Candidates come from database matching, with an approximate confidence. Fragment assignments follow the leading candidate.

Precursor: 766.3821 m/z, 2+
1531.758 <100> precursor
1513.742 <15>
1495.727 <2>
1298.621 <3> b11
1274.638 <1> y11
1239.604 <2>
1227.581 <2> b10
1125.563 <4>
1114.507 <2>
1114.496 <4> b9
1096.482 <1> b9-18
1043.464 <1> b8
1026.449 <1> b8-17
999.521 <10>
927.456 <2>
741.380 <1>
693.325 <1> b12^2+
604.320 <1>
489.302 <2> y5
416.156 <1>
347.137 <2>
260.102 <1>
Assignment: QELEREEEALASK
Confidence in the match: high, 90%
Chemical formula: C63H106N18O26
Calculated monoisotopic mass: 1530.7526 Da
Error: -1.9 ppm
Matched intensity: 73%
Bonds covered: 6 of 12
Organism: Mus musculus
Measured neutral mass: 1530.750 Da
Residues the ladder does not order: Q1-E2, L3-E8

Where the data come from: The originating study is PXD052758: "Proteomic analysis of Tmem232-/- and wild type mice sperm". This one is from Mus musculus. Sample conditions: material: sperm from caudal epididymis; time: 8 weeks old; multiplexed genotypes: Tmem232 knockout and wild type. The digestion used trypsin. The measurements were made on timsTOF Pro. Multiply charged fragments may be listed at their singly charged m/z, since the data were charge-deconvoluted.